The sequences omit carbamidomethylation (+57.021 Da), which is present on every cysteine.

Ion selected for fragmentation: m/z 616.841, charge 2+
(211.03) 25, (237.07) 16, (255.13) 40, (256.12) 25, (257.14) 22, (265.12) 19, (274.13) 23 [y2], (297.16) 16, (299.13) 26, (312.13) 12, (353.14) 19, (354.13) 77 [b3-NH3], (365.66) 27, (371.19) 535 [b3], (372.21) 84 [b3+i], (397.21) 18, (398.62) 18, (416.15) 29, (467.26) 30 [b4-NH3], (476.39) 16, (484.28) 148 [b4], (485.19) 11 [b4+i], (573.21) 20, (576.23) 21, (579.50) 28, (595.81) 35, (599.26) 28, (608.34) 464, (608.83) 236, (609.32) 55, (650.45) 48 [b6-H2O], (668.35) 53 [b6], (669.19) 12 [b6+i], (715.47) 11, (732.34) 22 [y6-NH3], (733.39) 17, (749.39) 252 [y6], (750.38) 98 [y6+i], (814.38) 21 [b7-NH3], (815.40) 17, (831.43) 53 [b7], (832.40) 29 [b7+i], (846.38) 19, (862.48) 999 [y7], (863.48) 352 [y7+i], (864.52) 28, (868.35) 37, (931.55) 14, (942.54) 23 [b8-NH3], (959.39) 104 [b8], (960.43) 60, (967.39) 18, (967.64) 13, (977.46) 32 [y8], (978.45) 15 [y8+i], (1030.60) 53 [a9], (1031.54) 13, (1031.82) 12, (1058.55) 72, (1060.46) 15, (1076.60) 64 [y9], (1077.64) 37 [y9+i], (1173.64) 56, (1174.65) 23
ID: RVDIPSYQVR
Assignment confidence: 99%
Other contenders: none
Calculated monoisotopic mass: 1231.6673 Da
Taxon: Acidithiobacillus caldus
Observed mass: 1231.667 Da

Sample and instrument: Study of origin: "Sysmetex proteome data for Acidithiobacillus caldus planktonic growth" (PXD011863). This one is from Acidithiobacillus caldus. Conditions of this sample: material: planktonic cells. Digestion of the proteins employed trypsin. The instrument was LTQ Orbitrap Elite. Low-resolution MS/MS; allow 0.5 m/z on fragment masses.